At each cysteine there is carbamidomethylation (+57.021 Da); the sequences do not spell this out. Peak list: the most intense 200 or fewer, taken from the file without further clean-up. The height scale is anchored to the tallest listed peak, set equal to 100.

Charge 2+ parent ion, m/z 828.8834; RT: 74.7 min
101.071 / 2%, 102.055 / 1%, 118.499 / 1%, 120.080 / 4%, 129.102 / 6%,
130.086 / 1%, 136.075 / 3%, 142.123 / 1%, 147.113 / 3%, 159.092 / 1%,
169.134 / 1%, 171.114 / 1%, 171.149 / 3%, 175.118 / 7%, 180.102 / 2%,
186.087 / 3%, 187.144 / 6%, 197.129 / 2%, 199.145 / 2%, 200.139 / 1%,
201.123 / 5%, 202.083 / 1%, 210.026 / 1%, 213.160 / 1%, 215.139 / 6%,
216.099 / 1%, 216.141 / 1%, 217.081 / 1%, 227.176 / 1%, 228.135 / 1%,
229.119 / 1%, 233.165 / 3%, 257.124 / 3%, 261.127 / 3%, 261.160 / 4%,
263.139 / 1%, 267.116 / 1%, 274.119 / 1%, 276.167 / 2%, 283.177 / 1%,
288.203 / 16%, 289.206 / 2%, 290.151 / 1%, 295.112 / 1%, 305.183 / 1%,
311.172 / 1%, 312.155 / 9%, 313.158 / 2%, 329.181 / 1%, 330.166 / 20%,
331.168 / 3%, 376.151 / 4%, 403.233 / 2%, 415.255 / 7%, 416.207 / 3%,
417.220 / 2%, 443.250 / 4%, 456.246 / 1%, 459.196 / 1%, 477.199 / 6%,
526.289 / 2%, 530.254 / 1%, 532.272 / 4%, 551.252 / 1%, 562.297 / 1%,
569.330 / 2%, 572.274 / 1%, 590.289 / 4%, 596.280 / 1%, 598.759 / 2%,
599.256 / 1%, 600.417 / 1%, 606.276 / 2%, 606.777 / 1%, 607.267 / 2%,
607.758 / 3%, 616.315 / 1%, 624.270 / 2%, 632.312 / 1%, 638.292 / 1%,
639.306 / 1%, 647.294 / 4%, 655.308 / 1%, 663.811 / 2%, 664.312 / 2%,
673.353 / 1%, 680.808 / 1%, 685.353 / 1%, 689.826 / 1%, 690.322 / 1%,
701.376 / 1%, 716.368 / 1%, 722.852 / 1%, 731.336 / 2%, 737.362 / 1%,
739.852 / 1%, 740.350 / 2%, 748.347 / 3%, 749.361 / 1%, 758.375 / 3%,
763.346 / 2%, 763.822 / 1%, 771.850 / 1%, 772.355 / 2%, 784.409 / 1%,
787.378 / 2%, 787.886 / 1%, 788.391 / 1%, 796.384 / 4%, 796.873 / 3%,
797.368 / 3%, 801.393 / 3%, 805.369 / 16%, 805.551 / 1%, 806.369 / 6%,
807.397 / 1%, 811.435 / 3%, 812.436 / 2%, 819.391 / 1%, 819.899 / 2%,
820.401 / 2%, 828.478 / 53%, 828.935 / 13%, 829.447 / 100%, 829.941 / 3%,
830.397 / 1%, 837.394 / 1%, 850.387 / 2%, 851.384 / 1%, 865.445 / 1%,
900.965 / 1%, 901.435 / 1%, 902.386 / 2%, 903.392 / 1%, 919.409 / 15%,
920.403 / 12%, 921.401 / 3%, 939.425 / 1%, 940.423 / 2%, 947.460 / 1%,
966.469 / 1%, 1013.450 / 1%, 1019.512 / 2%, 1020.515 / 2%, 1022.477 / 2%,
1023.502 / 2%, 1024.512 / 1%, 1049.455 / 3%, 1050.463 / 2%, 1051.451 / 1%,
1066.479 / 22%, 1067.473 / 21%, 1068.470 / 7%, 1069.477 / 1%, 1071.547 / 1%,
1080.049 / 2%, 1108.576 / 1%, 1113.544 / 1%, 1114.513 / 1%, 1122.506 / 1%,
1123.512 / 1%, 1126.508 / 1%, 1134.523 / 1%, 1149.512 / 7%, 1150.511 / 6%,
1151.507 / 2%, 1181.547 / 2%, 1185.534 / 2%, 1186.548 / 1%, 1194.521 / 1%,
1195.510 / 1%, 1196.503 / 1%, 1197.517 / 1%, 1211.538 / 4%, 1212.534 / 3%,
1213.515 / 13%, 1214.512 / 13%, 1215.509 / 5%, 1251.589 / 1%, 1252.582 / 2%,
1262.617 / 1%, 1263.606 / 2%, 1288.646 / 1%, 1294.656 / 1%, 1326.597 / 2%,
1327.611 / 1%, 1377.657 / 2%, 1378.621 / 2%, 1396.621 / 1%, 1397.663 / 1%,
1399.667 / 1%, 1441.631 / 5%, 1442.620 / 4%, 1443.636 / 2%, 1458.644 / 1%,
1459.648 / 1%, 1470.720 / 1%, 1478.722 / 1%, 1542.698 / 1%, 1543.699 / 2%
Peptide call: ITDIM(+15.99)FNGTDEDLR isolated at M+1 (90%)
Modified residues: oxidation on M5; Monoisotopic mass: 1654.7509 Da; Matched intensity: 38%; Precursor neutral mass: 1655.752 Da (M+1 peak); Residues the ladder does not order: I1-T2
Ion assignments: 1066.479: y9, 330.166: b3, 805.369: y7, 288.203: y2, 919.409: y8, 1213.515: y10, 1214.512: y10 iso1, 312.155: b3-H2O, 1149.512: y10-CH4SO, 415.255: a4, 175.118: y1, 187.144: a2, 215.139: b2, 477.199: int(TDIM(+15.99)), 1150.511: y10-CH4SO iso1, 806.369: y7 iso1, 1215.509: y10 iso2, 201.123: int(DI-CO), 1441.631: y12, 532.272: y4, 120.080: imm F, 443.250: b4, 376.151: int(DIM(+15.99)), 590.289: b5, 796.384: p-CH4SO(2+), 647.294: y5, 748.347: y6, 261.127: int(IM(+15.99)), 331.168: b3 iso1, 1049.455: y9-NH3, 1326.597: y11, 902.386: y8-NH3, 403.233: y3, 1151.507: y10-CH4SO iso2, 197.129: b2-H2O, 1050.463: y9-NH3 iso1, 289.206: y2 iso1, 607.267: y10(2+), 313.158: b3-H2O iso1, 526.289: b5-CH4SO, 1327.611: y11 iso1, 267.116: int(M(+15.99)F-CO), 903.392: y8-NH3 iso1, 295.112: int(M(+15.99)F), 102.055: imm E, 229.119: int(DI), 217.081: int(TD), 1196.503: y10-H2O iso1, 572.274: b5-H2O, 1195.510: y10-H2O, 216.141: b2 iso1, 673.353: b6-CH4SO, 1197.517: y10-H2O iso2

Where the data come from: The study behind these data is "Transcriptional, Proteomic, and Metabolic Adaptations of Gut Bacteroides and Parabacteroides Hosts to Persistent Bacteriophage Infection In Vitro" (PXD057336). The peptides result from digestion with trypsin. The instrument in this experiment was Orbitrap Exploris 480; ions were fragmented by HCD.